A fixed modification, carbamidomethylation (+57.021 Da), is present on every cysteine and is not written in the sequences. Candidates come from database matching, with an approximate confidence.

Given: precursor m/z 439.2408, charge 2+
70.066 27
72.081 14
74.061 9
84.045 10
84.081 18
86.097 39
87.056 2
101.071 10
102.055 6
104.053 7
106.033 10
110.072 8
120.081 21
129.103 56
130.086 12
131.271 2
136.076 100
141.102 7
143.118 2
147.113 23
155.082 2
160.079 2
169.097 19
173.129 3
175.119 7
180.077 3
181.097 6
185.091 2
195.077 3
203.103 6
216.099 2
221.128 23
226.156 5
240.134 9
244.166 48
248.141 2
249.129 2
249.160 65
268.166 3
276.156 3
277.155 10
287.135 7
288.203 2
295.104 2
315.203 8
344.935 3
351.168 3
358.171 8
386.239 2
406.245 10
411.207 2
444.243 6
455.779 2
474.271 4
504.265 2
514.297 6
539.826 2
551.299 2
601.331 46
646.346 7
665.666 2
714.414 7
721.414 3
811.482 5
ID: YLSGAAAPK (confidence 99%)
Molecular formula: C40H64N10O12 | Theoretical neutral mass: 876.4705 Da | Error: -4.0 ppm | Intensity explained: 69% | Cleavages seen: 7 of 8 | Organism: Verticillium dahliae | Residues the ladder does not order: G4-A5
Marked peaks:
136.076  imm(Y)
249.160  a(2)
129.103  y(1)-H2O
244.166  y(2)
601.331  y(7)
86.097  imm(L/I)
70.066  imm(P)
147.113  y(1)
169.097  internal AP
84.081  imm(K-NH3)
130.086  y(1)-NH3
277.155  b(2)
240.134  internal AAP
315.203  y(3)
287.135  internal SGAA
714.414  y(8)
141.102  internal AP-CO
514.297  y(6)
226.156  y(2)-H2O
216.099  internal SGA
386.239  y(4)

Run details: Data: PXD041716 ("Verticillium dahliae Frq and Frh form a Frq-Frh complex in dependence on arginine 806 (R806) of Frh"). Sample organism: Verticillium dahliae JR2. Recorded for this sample: strain: JR2; material: mycelium; medium: simulated xylem medium; time: 2 days; extract: GFP pull-down eluate. The proteins underwent trypsin digestion. The mass spectrometer was Q Exactive HF. Charge deconvolution was applied to those fragments whose charge was readable.